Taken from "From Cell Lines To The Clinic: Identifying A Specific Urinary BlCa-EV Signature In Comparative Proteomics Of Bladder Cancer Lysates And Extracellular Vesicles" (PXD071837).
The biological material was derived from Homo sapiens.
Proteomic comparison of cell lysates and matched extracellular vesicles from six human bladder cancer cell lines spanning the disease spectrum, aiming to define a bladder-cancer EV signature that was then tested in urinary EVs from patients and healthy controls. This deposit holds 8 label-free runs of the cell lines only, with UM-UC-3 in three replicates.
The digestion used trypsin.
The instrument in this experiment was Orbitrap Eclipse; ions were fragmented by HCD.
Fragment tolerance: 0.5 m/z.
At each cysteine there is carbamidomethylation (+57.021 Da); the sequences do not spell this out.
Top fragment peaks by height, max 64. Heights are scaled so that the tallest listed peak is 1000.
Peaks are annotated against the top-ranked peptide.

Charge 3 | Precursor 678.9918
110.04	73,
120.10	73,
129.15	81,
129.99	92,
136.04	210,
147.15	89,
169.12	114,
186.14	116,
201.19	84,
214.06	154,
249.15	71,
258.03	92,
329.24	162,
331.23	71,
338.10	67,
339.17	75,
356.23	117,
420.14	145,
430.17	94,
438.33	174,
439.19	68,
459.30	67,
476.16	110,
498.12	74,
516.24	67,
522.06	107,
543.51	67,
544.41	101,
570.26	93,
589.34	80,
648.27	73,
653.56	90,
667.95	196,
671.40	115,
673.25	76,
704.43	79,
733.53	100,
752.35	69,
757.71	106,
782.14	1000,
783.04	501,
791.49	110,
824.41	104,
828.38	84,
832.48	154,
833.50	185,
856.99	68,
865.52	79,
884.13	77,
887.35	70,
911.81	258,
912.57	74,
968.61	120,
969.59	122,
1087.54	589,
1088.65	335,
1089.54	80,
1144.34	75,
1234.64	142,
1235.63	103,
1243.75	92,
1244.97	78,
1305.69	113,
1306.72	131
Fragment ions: 147.15: y1; 331.23: y3; 589.34: y5; 752.35: y6; 1087.54: y9; 544.41: y9^2+; 1234.64: y10; 1305.69: y11; 653.56: y11^2+; 733.53: y12^2+; 782.14: y13^2+; 832.48: y14^2+; 911.81: y16^2+; 968.61: y17^2+; 214.06: b2; 570.26: b6; 129.15: y1-18; 186.14: a2; 673.25: prec-18^3+; 110.04: immonium H; 120.10: immonium F; 136.04: immonium Y; 1088.65: y9 iso1; 1235.63: y10 iso1
Suggested sequence: VNGTTPCAFPTHYEEALK
Confidence in the match: confident
Next best: n/a
Modifications: only the fixed ones
Formula: C90H135N23O29S
Calculated monoisotopic mass: 2033.9517 Da
Error: +0.9 ppm
Intensity explained: 50%
Protein match: Melanoma-associated antigen B2 (MAGEB2, O15479)
Position in protein: 295-312
Residues the ladder does not order: G3-T4, P10-H12, A16-L17